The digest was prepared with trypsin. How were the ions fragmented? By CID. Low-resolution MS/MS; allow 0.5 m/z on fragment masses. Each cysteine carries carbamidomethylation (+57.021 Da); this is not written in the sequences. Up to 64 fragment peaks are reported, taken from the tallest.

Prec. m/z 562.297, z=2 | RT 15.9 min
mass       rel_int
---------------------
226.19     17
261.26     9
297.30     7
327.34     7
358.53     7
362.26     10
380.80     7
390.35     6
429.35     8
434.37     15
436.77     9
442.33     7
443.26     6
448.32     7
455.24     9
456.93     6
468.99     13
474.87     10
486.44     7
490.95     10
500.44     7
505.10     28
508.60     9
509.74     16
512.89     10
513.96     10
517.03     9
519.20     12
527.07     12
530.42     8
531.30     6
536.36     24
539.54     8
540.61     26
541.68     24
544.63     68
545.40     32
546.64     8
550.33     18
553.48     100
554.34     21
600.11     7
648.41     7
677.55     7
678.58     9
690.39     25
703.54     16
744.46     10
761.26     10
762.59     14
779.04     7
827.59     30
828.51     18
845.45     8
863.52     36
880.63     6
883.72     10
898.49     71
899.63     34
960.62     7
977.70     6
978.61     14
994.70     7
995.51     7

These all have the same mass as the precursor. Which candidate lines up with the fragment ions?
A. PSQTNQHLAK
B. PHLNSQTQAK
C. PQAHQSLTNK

C

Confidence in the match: very high, 99%
Annotated peaks:
* 226.19 = b2+
* 261.26 = y2+
* 297.30 = b3+
* 362.26 = y3+
* 434.37 = b4+
* 513.96 = y9++
* 553.48 = precursor-H2O++
* 690.39 = y6+
* 744.46 = b7-H2O+
* 762.59 = b7+
* 827.59 = y7+
* 828.51 = y7+ iso1
* 845.45 = b8-H2O+
* 863.52 = b8+
* 880.63 = y8-H2O+
* 898.49 = y8+
* 899.63 = y8+ iso1
* 960.62 = b9-NH3+
* 977.70 = b9+